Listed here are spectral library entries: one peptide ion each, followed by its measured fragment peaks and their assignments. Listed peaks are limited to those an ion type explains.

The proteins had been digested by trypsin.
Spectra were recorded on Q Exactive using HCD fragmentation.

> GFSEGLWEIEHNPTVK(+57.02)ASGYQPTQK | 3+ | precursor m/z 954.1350
120.0812 : 0.31 [imm. F]
129.1028 : 0.09 [y(1)-H2O]
147.1131 : 0.09 [y(1)]
159.0919 : 0.16 [imm. W]
177.1025 : 0.60 [a(2)]
205.0975 : 0.39 [b(2)]
217.0811 : 0.14 [int. SE]
258.1454 : 0.12 [y(2)-NH3]
274.1060 : 0.15 [int. SEG]
275.1722 : 0.11 [y(2)]
292.1292 : 0.23 [b(3)]
403.1624 : 0.13 [b(4)-H2O]
455.2630 : 0.12 [y(4)-H2O]
460.1823 : 0.12 [b(5)-H2O]
473.2729 : 0.76 [y(4)]
478.1955 : 0.11 [b(5)]
563.2858 : 0.17 [a(6)]
573.2671 : 0.21 [b(6)-H2O]
582.8028 : 0.19 [y(10)^2]
591.2800 : 0.16 [b(6)]
731.3917 : 0.17 [y(13)^2]
777.3553 : 0.11 [b(7)]
788.4120 : 0.12 [y(14)^2]
821.4148 : 0.24 [y(7)]
856.9362 : 0.19 [y(15)^2]
857.4373 : 0.33 [y(15)^2 M+1]
908.4477 : 0.50 [y(8)]
921.4628 : 0.23 [y(16)^2]
948.4642 : 0.17 [precursor-NH3^3]
976.9868 : 0.10 [b(17)^2]
977.4846 : 0.14 [b(17)^2 M+1]
978.0004 : 0.30 [y(17)^2]
979.4847 : 0.64 [y(9)]
1033.5132 : 0.12 [y(18)-H2O^2]
1042.5248 : 0.37 [y(18)^2]
1127.0698 : 0.09 [y(19)-NH3^2]
1135.5735 : 0.62 [y(19)^2]
1136.0693 : 1.00 [y(19)^2 M+1]
1164.6027 : 0.32 [y(10)]
1220.6262 : 0.23 [y(21)^2]
1221.1223 : 0.44 [y(21)^2 M+1]
1263.6689 : 0.14 [y(11)]
1284.6343 : 0.10 [b(23)-H2O^2]
1328.6613 : 0.15 [y(23)^2]
1399.6262 : 0.13 [b(12)]
1461.7780 : 0.38 [y(13)]
Match confidence: 90%